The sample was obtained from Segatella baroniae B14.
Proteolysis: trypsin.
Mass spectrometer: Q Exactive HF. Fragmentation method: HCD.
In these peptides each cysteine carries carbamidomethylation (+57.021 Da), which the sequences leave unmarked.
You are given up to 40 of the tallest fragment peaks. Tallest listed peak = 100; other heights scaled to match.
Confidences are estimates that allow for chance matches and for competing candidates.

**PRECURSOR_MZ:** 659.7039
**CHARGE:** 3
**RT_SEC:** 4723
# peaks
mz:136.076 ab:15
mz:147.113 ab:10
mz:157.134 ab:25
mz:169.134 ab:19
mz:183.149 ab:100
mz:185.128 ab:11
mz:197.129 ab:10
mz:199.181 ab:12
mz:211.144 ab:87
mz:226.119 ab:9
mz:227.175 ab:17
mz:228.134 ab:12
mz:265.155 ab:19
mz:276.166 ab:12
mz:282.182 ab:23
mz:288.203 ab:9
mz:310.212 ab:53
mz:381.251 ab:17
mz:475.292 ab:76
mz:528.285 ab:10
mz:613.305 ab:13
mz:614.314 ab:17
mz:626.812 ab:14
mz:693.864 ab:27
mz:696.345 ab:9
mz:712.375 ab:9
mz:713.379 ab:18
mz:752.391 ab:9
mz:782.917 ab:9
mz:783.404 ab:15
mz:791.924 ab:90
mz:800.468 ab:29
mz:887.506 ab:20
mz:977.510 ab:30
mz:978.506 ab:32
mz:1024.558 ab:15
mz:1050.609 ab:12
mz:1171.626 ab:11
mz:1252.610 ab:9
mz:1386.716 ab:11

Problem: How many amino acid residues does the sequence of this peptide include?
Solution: 19 residues long.

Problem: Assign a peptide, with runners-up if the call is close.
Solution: ALPLPVSGAFHSPLMQLAK
Assignment confidence: 99%

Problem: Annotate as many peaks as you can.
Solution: [(791.924, "y15++"), (310.212, "int. LPV"), (800.468, "y7+"), (693.864, "y13++"), (157.134, "a2+"), (282.182, "b3+"), (887.506, "y8+"), (783.404, "y15-NH3++"), (1024.558, "y9+"), (185.128, "b2+"), (1386.716, "y13+"), (1171.626, "y10+"), (147.113, "y1+"), (782.917, "y15-H2O++")]